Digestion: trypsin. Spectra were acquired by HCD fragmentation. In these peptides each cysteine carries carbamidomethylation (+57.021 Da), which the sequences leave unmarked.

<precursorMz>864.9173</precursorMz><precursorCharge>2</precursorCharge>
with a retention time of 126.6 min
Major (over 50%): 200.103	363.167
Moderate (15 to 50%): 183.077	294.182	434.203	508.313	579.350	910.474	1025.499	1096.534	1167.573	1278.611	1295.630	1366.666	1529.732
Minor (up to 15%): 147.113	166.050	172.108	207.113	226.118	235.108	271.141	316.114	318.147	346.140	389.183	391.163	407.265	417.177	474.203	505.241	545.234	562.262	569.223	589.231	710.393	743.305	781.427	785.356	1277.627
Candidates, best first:
  AQYAQAADEAMATLFK (confidence 99%)
Chemical formula: C76H117N19O25S | Calculated mass: 1727.8189 Da | Share of listed intensity explained: 90% | Bonds covered: 14 of 15 | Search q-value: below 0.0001 | Organism: Bdellovibrio bacteriovorus | Measured neutral mass: 1727.820 Da
Assigned peaks: 200.103 b2, 363.167 b3, 1167.573 y11, 1096.534 y10, 183.077 b2-17, 1025.499 y9, 1366.666 y13, 508.313 y4, 434.203 b4, 1278.611 y12-17, 1295.630 y12, 294.182 y2, 1529.732 y14, 579.350 y5, 910.474 y8, 781.427 y7, 235.108 int. YA, 207.113 int. YA-28, 710.393 y6, 271.141 int. AQA, 417.177 b4-17, 407.265 y3, 346.140 b3-17, 545.234 b5-17, 147.113 y1, 172.108 a2, 562.262 b5, 1277.627 y12-18, 316.114 int. ADE